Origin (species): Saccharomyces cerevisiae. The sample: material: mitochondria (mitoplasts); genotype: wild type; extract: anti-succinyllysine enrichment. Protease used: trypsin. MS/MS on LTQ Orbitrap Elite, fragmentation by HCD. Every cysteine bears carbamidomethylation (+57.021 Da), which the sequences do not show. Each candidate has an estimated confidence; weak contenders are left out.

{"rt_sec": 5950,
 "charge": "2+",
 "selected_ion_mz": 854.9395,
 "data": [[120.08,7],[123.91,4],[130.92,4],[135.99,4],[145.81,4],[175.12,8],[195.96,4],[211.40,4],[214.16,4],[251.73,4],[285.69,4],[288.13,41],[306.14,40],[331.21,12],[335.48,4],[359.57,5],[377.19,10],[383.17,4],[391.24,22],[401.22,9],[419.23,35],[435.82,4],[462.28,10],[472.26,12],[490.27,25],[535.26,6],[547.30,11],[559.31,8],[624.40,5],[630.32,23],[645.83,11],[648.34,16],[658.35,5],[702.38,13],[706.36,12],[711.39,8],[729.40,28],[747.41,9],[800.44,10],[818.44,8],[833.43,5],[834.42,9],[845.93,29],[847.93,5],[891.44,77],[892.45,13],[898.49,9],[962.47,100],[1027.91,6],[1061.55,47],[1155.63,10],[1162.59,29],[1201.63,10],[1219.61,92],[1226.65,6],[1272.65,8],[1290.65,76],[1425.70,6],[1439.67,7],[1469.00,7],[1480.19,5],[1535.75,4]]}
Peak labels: y1 = 175.12 | y3 = 331.21 | y4 = 559.31 | y5 = 706.36 | y6 = 834.42 | y7 = 891.44 | y8 = 962.47 | y9 = 1061.55 | y10 = 1162.59 | y11 = 1219.61 | y12 = 1290.65 | y12^2+ = 645.83 | y13^2+ = 702.38 | b3 = 306.14 | b4 = 419.23 | b5 = 490.27 | b6 = 547.30 | b7 = 648.34 | b8 = 747.41 | b9 = 818.44 | y12-CH4SO = 1226.65 | y12-H2O = 1272.65 | b3-H2O = 288.13 | b4-H2O = 401.22 | b5-H2O = 472.26 | b7-H2O = 630.32 | b8-H2O = 729.40 | b9-H2O = 800.44 | a4 = 391.24 | a5 = 462.28 | prec-H2O^2+ = 845.93 | imm(F) = 120.08
Peptide call: ASFIAGTVAGQM[Oxidation]K[Succinyl]GVR (90%)
PTMs: oxidation on M12 and succinylation on K13 | Chemical formula: C73H121N21O24S | Backbone bonds with an ion: 12 of 15 | Protein's organism: Saccharomyces cerevisiae | Measured neutral mass: 1707.864 Da | Peptide ends: one end was not made by the enzyme | Residues whose order the peaks leave open: A1-F3, G14-V15